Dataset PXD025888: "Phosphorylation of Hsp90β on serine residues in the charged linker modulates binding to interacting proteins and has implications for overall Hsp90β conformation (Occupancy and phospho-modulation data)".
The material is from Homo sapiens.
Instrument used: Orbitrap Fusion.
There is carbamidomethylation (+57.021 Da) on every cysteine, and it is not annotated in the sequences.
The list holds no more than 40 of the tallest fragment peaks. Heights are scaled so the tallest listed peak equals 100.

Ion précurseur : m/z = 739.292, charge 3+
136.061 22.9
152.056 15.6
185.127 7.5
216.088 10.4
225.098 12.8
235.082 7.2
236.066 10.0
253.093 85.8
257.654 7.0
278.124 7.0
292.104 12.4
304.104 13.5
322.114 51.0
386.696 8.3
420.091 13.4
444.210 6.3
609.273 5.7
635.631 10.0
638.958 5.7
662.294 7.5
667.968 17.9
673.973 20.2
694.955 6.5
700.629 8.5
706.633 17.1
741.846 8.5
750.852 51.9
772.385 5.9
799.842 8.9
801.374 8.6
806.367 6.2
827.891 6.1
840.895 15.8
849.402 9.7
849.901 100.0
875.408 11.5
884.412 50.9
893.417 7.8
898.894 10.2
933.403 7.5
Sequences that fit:
1. DHS(+79.97)PTPSVFNS(+79.97)DEER(+10.01)YR(+10.01) - 85%
2. DHS(+79.97)PTPS(+79.97)VFNSDEER(+10.01)YR(+10.01) - 15%
Same sequence; the site is what is uncertain.
Molecular formula: C74[13C]12H128N18[15N]8O38P2 | Explained intensity: 59% | Cleavages seen: 7 of 16 | Protein match: Pre-mRNA 3'-end-processing factor FIP1 (FIP1L1, Q6UN15) | Residues: 490-506
Assignments for the first candidate:
136.061 22.9 ?
152.056 15.6 ?
185.127 7.5 y(1)
216.088 10.4 ?
225.098 12.8 a(2)
235.082 7.2 b(2)-H2O
236.066 10.0 ?
253.093 85.8 b(2)
257.654 7.0 y(3)²⁺
278.124 7.0 ?
292.104 12.4 ?
304.104 13.5 ?
322.114 51.0 b(3)-H3PO4
386.696 8.3 y(5)²⁺
420.091 13.4 b(3)
444.210 6.3 y(6)²⁺
609.273 5.7 y(9)-H3PO4²⁺
635.631 10.0 ?
638.958 5.7 ?
662.294 7.5 ?
667.968 17.9 ?
673.973 20.2 ?
694.955 6.5 ?
700.629 8.5 ?
706.633 17.1 p-H3PO4³⁺
741.846 8.5 ?
750.852 51.9 y(12)-H3PO4²⁺
772.385 5.9 y(5)
799.842 8.9 y(12)²⁺
801.374 8.6 y(13)-H3PO4²⁺
806.367 6.2 ?
827.891 6.1 ?
840.895 15.8 ?
849.402 9.7 ?
849.901 100.0 y(14)-H3PO4²⁺
875.408 11.5 ?
884.412 50.9 ?
893.417 7.8 ?
898.894 10.2 y(14)²⁺
933.403 7.5 y(15)-H3PO4²⁺